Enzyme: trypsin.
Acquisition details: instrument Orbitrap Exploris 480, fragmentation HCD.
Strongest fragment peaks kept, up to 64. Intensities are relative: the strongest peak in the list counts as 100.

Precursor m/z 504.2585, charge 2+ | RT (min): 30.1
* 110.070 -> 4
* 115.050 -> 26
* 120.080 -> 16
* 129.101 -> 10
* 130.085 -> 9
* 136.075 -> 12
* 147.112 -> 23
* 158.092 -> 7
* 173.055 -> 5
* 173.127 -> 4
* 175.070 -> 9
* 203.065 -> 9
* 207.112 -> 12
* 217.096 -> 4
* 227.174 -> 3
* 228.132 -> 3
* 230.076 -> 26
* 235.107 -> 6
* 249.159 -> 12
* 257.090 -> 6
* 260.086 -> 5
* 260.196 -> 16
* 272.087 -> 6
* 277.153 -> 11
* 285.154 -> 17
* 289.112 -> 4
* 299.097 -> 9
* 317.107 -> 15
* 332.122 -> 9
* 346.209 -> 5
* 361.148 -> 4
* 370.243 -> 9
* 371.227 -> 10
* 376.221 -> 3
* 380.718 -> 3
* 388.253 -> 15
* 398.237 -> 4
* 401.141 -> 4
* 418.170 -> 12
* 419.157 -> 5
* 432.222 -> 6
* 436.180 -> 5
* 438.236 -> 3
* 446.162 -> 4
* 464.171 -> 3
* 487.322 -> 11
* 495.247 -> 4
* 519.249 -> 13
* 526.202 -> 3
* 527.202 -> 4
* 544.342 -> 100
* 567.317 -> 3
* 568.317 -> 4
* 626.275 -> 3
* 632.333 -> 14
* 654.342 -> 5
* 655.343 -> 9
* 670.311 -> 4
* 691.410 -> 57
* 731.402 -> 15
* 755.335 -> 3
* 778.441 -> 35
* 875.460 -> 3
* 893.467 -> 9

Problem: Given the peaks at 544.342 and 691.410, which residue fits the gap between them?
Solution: Measured gap 147.068 versus residue mass 147.068: a match to phenylalanine (F).

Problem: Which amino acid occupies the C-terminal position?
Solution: Lysine, i.e. K.

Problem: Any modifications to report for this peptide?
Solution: None to report.

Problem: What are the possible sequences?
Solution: GGDSFGVQIK
Probability correct: 99%
Other possibilities: none

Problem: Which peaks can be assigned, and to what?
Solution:
- 115.050: b2
- 120.080: imm(F)
- 129.101: y1-H2O
- 130.085: y1-NH3
- 147.112: y1
- 173.055: internal-GD
- 175.070: internal-DS-CO
- 203.065: internal-DS
- 207.112: internal-SF-CO
- 217.096: internal-SF-H2O
- 228.132: internal-VQ
- 230.076: b3
- 235.107: internal-SF
- 260.086: internal-GDS
- 260.196: y2
- 285.154: internal-GVQ
- 289.112: a4
- 299.097: b4-H2O
- 317.107: b4
- 346.209: y6^2+
- 370.243: y3-H2O
- 371.227: y3-NH3
- 380.718: y7-H2O^2+
- 388.253: y3
- 398.237: internal-GVQI
- 432.222: internal-FGVQ
- 436.180: a5
- 438.236: y8-H2O^2+
- 446.162: b5-H2O
- 464.171: b5
- 487.322: y4
- 544.342: y5
- 691.410: y6
- 778.441: y7
- 875.460: y8-H2O
- 893.467: y8

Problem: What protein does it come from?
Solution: Cingulin (CGN, Q9P2M7), residues 74 to 83.

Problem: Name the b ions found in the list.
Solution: b2, b3, b4 and b5.